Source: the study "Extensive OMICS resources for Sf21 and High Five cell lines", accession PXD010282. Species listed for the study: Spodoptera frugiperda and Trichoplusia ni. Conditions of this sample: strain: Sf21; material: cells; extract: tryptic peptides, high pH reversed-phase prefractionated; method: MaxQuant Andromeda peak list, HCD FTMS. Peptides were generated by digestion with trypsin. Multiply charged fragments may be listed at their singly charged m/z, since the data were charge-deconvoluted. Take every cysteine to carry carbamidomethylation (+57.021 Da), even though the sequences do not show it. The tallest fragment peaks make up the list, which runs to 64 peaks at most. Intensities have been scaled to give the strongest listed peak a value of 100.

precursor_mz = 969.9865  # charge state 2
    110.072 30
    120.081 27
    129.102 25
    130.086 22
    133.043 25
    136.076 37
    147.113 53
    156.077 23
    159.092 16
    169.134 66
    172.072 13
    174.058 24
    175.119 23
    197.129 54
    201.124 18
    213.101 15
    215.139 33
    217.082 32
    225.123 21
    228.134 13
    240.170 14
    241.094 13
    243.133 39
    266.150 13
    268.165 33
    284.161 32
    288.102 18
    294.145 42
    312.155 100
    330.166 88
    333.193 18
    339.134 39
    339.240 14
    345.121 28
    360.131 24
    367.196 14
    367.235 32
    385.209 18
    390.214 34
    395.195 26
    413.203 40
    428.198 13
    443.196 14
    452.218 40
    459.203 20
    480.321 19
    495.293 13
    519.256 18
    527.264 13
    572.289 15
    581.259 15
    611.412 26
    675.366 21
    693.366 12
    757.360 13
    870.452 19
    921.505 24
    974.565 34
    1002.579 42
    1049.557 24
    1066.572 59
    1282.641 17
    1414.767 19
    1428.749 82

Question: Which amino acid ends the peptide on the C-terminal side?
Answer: H = histidine.

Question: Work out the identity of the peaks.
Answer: 156.077 -> y1; 213.101 -> y2; 360.131 -> y3; 459.203 -> y4; 572.289 -> y5; 757.360 -> y7; 870.452 -> y8; 1066.572 -> y10; 1282.641 -> y12; 243.133 -> b2; 330.166 -> b3; 693.366 -> y7-CH4SO; 1002.579 -> y10-CH4SO; 1049.557 -> y10-NH3; 1414.767 -> y14-CH4SO; 225.123 -> b2-H2O; 312.155 -> b3-H2O; 443.196 -> b4-H2O; 215.139 -> a2; 266.150 -> int. PVS-H2O; 284.161 -> int. PVS; 413.203 -> int. PVSE; 495.293 -> int. PVLNA; 110.072 -> imm. H

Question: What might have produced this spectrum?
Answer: ELSMPVSEPVLNALVM(+15.99)GH, probability 99%

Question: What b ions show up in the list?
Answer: b2 and b3.

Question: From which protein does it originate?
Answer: SFRICE_009650 (SFRICE_009650, A0A2H1WV81, Spodoptera frugiperda), residues 201 to 218 (other genes whose proteins hold it: 2).